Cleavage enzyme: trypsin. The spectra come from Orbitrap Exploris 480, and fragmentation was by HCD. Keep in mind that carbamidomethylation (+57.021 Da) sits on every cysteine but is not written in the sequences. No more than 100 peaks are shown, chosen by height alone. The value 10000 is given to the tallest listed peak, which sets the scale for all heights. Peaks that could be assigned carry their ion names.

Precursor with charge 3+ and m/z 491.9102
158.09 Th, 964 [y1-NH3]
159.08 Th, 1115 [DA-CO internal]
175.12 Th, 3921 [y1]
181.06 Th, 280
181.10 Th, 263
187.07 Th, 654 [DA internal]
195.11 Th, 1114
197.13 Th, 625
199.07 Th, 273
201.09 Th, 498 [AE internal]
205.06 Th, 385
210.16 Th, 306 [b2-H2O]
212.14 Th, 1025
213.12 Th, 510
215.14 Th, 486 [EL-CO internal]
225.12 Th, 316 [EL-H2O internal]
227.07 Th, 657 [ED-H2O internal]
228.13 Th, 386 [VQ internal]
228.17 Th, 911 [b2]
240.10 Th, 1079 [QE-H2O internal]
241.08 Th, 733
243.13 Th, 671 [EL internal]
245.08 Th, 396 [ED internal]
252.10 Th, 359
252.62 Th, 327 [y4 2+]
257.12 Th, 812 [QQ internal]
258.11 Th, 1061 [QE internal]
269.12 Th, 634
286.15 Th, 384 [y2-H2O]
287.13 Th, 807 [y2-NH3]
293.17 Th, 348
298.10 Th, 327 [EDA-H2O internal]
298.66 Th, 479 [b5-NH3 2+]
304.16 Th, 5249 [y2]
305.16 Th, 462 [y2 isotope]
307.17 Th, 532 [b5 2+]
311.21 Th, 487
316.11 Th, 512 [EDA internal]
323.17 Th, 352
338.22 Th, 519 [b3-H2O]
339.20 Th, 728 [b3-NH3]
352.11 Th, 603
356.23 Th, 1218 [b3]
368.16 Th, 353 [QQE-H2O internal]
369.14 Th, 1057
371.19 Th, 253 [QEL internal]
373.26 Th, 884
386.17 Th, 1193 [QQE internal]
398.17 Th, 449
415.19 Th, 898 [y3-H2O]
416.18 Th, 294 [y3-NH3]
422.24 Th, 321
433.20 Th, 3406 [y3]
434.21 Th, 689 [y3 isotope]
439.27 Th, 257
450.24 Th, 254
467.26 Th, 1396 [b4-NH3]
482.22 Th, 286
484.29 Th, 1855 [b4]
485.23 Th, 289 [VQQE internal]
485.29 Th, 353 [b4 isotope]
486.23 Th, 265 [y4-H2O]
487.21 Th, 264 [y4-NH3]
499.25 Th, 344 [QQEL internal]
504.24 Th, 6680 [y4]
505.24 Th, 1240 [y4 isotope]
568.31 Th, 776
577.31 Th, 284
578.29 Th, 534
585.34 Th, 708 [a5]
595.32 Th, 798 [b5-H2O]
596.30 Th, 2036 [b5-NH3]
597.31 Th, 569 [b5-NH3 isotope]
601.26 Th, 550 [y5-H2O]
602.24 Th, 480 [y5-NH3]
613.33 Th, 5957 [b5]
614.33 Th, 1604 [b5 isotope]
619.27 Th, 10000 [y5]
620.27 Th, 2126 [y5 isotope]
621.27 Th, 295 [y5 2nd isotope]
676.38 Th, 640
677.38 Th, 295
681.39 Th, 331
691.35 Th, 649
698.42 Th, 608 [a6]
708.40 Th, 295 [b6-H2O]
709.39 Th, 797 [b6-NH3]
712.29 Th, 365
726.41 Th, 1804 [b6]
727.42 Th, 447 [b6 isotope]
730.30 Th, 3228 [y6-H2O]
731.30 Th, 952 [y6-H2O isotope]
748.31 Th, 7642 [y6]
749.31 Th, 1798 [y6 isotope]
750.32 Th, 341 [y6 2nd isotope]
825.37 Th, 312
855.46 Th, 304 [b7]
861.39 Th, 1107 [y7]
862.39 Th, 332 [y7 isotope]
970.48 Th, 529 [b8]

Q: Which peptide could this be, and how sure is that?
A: KVQQELEDAEER (very high)